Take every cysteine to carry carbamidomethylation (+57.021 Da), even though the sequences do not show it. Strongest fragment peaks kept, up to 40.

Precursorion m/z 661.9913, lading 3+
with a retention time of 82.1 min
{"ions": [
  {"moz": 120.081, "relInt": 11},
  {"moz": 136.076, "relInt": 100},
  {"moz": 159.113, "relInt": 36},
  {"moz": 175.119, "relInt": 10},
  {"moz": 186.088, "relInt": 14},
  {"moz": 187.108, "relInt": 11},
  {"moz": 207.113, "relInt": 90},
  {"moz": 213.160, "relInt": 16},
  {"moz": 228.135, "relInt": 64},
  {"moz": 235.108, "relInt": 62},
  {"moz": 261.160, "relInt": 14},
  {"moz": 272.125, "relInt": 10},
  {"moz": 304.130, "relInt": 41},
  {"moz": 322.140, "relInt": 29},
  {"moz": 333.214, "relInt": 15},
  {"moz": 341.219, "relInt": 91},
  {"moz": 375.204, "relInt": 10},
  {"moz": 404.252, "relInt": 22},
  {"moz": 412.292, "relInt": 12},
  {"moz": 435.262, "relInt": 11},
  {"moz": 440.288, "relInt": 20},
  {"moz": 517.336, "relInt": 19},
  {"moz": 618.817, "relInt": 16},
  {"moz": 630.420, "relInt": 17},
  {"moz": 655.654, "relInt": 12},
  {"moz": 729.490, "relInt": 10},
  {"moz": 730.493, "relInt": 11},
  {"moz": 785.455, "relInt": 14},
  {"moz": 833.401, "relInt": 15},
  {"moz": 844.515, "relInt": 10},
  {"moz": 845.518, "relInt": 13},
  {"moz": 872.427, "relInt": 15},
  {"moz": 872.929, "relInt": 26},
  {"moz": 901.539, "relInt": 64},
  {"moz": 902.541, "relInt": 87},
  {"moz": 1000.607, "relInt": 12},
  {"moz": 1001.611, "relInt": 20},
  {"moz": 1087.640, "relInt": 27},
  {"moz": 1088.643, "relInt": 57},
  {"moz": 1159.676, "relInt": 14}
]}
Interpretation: not identified

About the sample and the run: Species: Moorella thermoacetica ATCC 39073. The sample: strain: ATCC 39073. The proteins had been digested by trypsin. The instrument was Orbitrap Fusion Lumos, and the fragmentation method was HCD.